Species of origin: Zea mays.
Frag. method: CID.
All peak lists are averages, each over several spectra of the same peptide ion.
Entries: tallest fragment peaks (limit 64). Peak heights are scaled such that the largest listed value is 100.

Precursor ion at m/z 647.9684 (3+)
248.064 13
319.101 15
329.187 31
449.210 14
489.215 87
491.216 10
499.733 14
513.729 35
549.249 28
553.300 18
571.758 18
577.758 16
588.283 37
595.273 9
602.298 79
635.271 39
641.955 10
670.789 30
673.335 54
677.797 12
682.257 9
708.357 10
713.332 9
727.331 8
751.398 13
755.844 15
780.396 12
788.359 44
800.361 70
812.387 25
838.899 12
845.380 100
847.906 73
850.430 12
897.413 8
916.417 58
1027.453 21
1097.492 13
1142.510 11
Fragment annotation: b2 at 248.064; b3 at 319.101; y3 at 329.187; b8^2+ at 449.210; y4 at 489.215; b9^2+ at 513.729; b10^2+ at 549.249; y11^2+ at 571.758; b11^2+ at 577.758; b5 at 588.283; y5 at 602.298; b12^2+ at 635.271; precursor-H2O^3+ at 641.955; b13^2+ at 670.789; y6 at 673.335; y13^2+ at 677.797; b14^2+ at 727.331; y14^2+ at 755.844; y7 at 788.359; b7 at 800.361; y15^2+ at 812.387; y16-H2O^2+ at 838.899; y8 at 845.380; y16^2+ at 847.906; b8 at 897.413; y9 at 916.417; y10-H2O at 1027.453; b10 at 1097.492; y11 at 1142.510
Candidate peptides:
1) SC(cam)ALRPDPEAGDALC(cam)PGR 99%
Modified residues: carbamidomethylation on C2 and carbamidomethylation on C15
Calculated monoisotopic mass: 1940.8833 Da
Share of listed intensity explained: 89%
Order not fixed by the main ion series: S1-C2, P6-D7, P16-R18